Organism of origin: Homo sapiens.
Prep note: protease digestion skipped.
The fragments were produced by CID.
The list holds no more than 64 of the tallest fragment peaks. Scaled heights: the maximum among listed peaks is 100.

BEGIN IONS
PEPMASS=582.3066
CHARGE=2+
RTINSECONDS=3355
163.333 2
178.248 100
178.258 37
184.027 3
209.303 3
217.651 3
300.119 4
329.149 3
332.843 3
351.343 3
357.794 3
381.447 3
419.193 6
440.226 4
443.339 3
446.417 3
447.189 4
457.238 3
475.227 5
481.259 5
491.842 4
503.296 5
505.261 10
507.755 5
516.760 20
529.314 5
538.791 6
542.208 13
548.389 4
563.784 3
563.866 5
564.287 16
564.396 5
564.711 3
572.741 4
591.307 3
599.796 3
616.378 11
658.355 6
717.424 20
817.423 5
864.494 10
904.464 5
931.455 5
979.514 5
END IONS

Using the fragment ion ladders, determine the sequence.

Precursor m/z = 582.3066, charge = 2+, neutral mass = 1162.599 Da.

y ladder, read from the C-terminal end, beginning with water plus a proton (19.018):
y(n) 503.296: +484.278 = a gap (residues unknown)
y(n) 616.378: +113.082 = L/I
y(n) 717.424: +101.046 = T
y(n) 864.494: +147.070 = F
y(n) 979.514: +115.020 = D
MH+ minus the last y ion: 184.09 = possibly P + S

The b ladder begins at 1.007 (a proton) and is read from the N-terminus:
b(n) 300.119: +299.112 = a gap (residues unknown)
b(n) 447.189: +147.070 = F
b(n) 817.423: +370.234 = a gap (residues unknown)
b(n) 931.455: +114.032 = N
MH+ minus water minus the last b ion: 214.14 = possibly L/I + T

Joining the ladders at b 817.423 and y 503.296: 156.11 = R

Putting the steps together: (184.09 Da)DFTLRN(214.14 Da). This is not a full sequence. L = Leu or Ile.

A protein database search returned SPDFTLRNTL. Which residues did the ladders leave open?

- SP: calculated 184.085, observed 184.09
- TL: calculated 214.132, observed 214.14
Its calculated mass is 1162.598 Da, and the precursor gives 1162.599.

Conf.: 99%
Annotated peaks:
516.760 → b9++
717.424 → y6+
616.378 → y5+
864.494 → y7+
538.791 → y9++
419.193 → a4+
817.423 → b7+
507.755 → b9-H2O++
931.455 → b8+
503.296 → y4+
481.259 → y8-H2O++
979.514 → y8+
300.119 → b3+
447.189 → b4+